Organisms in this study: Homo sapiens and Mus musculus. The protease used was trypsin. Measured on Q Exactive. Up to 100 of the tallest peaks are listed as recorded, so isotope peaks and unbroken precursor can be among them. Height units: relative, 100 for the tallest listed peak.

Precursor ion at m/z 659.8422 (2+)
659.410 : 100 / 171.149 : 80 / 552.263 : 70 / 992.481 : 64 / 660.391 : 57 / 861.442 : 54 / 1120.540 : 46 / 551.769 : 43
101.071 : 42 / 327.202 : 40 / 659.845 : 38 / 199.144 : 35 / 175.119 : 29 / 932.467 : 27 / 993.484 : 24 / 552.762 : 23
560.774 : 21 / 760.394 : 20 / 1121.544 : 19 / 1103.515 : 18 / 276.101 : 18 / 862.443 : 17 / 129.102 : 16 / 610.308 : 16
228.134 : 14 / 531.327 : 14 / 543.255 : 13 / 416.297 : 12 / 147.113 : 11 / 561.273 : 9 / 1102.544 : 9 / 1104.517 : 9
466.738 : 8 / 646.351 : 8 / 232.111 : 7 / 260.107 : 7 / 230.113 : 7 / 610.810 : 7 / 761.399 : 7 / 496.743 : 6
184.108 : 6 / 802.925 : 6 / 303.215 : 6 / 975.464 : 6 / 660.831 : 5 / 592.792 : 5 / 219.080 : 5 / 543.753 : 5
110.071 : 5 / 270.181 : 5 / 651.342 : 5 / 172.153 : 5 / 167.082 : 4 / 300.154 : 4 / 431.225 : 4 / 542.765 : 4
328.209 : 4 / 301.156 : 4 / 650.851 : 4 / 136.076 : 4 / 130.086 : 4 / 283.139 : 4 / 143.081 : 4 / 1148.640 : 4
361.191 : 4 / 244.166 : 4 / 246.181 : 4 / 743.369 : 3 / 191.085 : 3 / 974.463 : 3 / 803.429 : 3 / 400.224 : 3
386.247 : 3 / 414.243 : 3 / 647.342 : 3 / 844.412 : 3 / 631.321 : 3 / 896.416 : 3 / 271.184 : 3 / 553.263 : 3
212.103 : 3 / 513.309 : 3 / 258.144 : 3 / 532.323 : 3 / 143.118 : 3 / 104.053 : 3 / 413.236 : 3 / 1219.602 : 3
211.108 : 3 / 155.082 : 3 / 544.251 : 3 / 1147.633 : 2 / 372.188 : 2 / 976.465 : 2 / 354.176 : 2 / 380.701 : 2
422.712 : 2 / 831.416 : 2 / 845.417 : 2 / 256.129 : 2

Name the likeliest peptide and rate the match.
VVQMTNDDIKR - 99%

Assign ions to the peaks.
a2: 171.149
y9-17^2: 552.263
y8: 992.481
y7: 861.442
y9: 1120.540
y9-18^2: 551.769
Imm-Q: 101.071
b3: 327.202
parent^2: 659.845
b2: 199.144
y1: 175.119
y8 isotope: 993.484
y9-17^2 isotope: 552.762
y9^2: 560.774
y6: 760.394
y9 isotope: 1121.544
y9-17: 1103.515
y7 isotope: 862.443
y10^2: 610.308
int. VQ: 228.134
y4: 531.327
y3: 416.297
y9^2 isotope: 561.273
y9-17 isotope: 1104.517
y5: 646.351
int. QM-28: 232.111
int. QM: 260.107
y10^2 isotope: 610.810
y6 isotope: 761.399
y8^2: 496.743
y2: 303.215
y8-17: 975.464
a2 isotope: 172.153
y7^2: 431.225
b3 isotope: 328.209
y6-17: 743.369
y8-18: 974.463
y7-17: 844.412
y9-17^2 2nd isotope: 553.263
y4-18: 513.309
Imm-M: 104.053
y10: 1219.602
y6-17^2: 372.188
y8-17 isotope: 976.465
y6^2: 380.701
y7-17^2: 422.712
y7-17 isotope: 845.417

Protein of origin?
Ephrin type-A receptor 2 (EPHA2, P29317, Homo sapiens), residues 936 to 946.

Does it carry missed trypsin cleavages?
After K10; 1 in total.

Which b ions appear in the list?
b2 and b3.

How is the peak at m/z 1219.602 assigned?
mz=1219.602; ion=y10; description=the last 10 residues (VQMTNDDIKR), charge 1+